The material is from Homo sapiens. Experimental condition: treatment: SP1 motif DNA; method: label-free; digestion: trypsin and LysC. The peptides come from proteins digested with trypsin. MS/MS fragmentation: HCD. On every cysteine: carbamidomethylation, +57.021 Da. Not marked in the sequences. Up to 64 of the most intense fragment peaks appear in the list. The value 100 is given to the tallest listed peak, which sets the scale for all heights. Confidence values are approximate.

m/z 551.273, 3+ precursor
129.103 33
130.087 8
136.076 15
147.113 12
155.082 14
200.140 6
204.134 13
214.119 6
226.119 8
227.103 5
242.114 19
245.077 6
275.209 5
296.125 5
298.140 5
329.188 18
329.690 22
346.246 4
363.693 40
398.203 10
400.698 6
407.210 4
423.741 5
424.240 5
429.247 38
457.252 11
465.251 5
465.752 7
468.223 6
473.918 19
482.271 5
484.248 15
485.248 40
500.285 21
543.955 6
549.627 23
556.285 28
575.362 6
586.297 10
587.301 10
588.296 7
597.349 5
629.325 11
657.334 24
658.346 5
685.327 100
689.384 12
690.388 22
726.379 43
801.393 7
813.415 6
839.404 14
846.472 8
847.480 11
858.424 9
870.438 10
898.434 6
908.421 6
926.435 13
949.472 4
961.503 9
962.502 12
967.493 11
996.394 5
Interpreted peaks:
147.11 → y1+ +K
204.13 → y2+ +G
429.25 → y4+ +PQ
500.29 → y5+ +A
629.33 → y6+ +E
726.38 → y7+ +P
363.69 → y7++
813.42 → y8+ +S
407.21 → y8++
870.44 → y9+ +G
967.49 → y10+ +P
484.25 → y10++
485.25 → b4+
556.29 → b5+ +A
685.33 → b6+ +E
839.40 → b8+ +PG
926.44 → b9+ +S
129.10 → y1-H2O+
130.09 → y1-NH3+
398.20 → y8-H2O++
949.47 → y10-H2O+
468.22 → b4-NH3+
908.42 → b9-H2O+
457.25 → a4+
657.33 → a6+
898.43 → a9+
155.08 → int. PG
214.12 → int. VN
226.12 → int. PQ
227.10 → int. EP
242.11 → int. PGS
298.14 → int. AEP
Assignment: RVNDAEPGSPEAPQGK (confidence 99%)
Modifications: none; Backbone bonds with an ion: 11 of 15; Protein match: ATP-dependent RNA helicase DDX51 (DDX51, Q8N8A6); Position in protein: 75-90; Taxon: Homo sapiens